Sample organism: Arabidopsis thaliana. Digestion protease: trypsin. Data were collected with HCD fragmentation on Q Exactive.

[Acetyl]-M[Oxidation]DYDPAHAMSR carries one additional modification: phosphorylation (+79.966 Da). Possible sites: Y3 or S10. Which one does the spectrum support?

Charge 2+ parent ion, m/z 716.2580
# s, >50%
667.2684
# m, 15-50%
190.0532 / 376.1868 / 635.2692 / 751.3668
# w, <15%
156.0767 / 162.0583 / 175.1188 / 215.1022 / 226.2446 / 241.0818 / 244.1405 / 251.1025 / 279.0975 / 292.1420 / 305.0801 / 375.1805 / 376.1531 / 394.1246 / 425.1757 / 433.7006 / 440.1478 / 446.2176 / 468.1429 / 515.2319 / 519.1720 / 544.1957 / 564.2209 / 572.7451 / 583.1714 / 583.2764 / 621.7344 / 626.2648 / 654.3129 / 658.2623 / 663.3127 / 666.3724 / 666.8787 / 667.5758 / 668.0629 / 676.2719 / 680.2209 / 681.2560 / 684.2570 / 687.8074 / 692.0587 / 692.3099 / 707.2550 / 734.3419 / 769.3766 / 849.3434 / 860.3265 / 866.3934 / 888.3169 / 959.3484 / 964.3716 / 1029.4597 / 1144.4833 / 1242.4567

The modification sits at S10, so the peptide is [Acetyl]-M[Oxidation]DYDPAHAMS[Phospho]R. The fragment evidence, b4 at 583.1714, y7 at 849.3434 and b7 at 888.3169, agrees with S10 but not with Y3.

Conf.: very high
Interpreted peaks: precursor-H3PO4^2 (667.2684), y7-H3PO4 (751.3668), b1 (190.0532), y7-H3PO4^2 (376.1868), b2 (305.0801), y8-H3PO4 (866.3934), y4-H3PO4 (446.2176), y7 (849.3434), y5-H3PO4 (583.2764), y10-H3PO4^2 (572.7451), y10-H3PO4 (1144.4833), y9-H3PO4^2 (515.2319), int DYD (394.1246), precursor-CH4SO^2 (684.2570), y3-H3PO4 (375.1805), b4 (583.1714), b7 (888.3169), y5-H3PO4^2 (292.1420), b4-CH4SO (519.1720), y8-H3PO4^2 (433.7006), int DY-CO (251.1025), a3 (440.1478), y7^2 (425.1757), y9-H3PO4 (1029.4597), y6-H3PO4 (654.3129), y1 (175.1188), b2-CH4SO (241.0818), int DY (279.0975), b3 (468.1429), y9^2 (564.2209), a1 (162.0583), b8 (959.3484), y4 (544.1957), y8 (964.3716), y5 (681.2560), precursor-H2O^2 (707.2550), y2-H3PO4 (244.1405), y10 (1242.4567), y10^2 (621.7344), a7 (860.3265), b5 (680.2209), int YDP (376.1531)